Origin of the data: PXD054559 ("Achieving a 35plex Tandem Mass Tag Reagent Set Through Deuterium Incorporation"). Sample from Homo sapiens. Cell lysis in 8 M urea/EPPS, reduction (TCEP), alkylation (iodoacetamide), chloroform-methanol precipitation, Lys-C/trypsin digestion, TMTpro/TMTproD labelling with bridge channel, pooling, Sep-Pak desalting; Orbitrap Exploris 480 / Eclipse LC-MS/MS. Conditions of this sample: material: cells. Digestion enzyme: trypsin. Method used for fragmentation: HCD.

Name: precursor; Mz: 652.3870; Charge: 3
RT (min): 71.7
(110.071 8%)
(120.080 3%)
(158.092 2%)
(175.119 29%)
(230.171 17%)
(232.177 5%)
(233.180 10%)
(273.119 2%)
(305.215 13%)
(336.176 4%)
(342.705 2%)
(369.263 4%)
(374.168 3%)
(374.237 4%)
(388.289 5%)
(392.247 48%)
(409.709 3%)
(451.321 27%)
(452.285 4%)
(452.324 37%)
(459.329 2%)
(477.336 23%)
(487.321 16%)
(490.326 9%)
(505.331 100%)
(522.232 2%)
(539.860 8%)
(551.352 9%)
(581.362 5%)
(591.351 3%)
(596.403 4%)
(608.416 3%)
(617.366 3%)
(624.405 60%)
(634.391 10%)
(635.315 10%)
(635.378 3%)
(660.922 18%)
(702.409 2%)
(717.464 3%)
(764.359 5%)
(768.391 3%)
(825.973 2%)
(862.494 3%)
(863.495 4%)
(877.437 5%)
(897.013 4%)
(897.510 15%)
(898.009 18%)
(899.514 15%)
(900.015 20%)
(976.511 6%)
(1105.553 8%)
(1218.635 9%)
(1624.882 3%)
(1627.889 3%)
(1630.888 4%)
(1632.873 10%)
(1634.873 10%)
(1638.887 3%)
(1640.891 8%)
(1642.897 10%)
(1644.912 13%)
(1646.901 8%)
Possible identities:
1) (+304.21)-K(+304.21)IEVIEIMTDR - 99%
Chemical formula: C74[13C]14H153N17[15N]4O25S
Mass error: -1.4 ppm
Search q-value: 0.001
Observed mass: 1954.139 Da
Assigned peaks: y1-NH3 at 158.092 | y1 at 175.119 | y2-NH3 at 273.119 | whole tag at 305.215 | b1++ at 369.263 | y3-NH3 at 374.168 | b3++ at 490.326 | y4 at 522.232 | b4++ at 539.860 | b5++ at 596.403 | y5 at 635.315 | b6++ at 660.922 | b7++ at 717.464 | y6 at 764.359 | y7 at 877.437 | y8 at 976.511 | y9 at 1105.553 | y10 at 1218.635